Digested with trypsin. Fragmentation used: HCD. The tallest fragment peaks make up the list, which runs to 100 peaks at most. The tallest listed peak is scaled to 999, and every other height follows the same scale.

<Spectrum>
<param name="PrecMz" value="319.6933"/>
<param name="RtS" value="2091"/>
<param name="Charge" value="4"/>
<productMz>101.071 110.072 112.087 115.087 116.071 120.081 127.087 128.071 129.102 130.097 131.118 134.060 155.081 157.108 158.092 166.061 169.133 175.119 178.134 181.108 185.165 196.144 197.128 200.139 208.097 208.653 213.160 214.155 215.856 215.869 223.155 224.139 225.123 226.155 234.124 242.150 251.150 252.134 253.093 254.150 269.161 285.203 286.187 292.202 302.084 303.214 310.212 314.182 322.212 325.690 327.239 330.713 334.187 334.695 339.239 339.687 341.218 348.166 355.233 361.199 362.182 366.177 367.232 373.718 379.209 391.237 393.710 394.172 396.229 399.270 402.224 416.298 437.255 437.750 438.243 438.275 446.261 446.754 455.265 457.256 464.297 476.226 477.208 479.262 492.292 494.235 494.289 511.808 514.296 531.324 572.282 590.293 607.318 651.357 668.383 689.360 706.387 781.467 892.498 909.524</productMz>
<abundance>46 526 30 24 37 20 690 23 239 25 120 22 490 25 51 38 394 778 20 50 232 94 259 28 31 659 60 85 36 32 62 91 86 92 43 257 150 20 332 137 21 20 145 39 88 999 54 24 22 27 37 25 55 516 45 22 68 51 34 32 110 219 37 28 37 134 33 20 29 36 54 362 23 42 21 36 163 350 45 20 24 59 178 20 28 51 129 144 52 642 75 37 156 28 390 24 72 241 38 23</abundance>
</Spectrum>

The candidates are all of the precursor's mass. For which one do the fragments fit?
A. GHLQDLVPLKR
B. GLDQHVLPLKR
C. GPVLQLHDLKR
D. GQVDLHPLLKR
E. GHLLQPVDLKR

C
Matching b and y ions: 4 for A, 4 for B, 15 for C, 4 for D and 5 for E.

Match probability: 0.99
Assigned peaks: imm(Q) = 101.071, imm(H) = 110.072, imm(R-NH3) = 112.087, a2 = 127.087, b2 = 155.081, y1-H2O = 157.108, y1-NH3 = 158.092, int(PV-CO) = 169.133, y1 = 175.119, int(VL-CO) = 185.165, int(PV) = 197.128, y3-NH3++ = 200.139, y3++ = 208.653, int(VL) = 213.160, int(LQ-CO) = 214.155, int(LH-CO) = 223.155, a3 = 226.155, int(LQ) = 242.150, int(LH) = 251.150, int(HD) = 253.093, b3 = 254.150, y2-H2O = 285.203, y2-NH3 = 286.187, y2 = 303.214, int(PVL) = 310.212, y5-H2O++ = 325.690, y5++ = 334.695, a4 = 339.239, int(VLQ) = 341.218, int(LQL) = 355.233, int(LHD) = 366.177, b4 = 367.232, int(QLH) = 379.209, y6++ = 391.237, y3-NH3 = 399.270, y3 = 416.298, y7-H2O++ = 446.261, y7-NH3++ = 446.754, y7++ = 455.265, int(LHDL) = 479.262, int(LQLH) = 492.292, int(QLHD) = 494.235, y8++ = 511.808, y4-NH3 = 514.296, y4 = 531.324, y5-NH3 = 651.357, y5 = 668.383, y6 = 781.467, y7-NH3 = 892.498, y7 = 909.524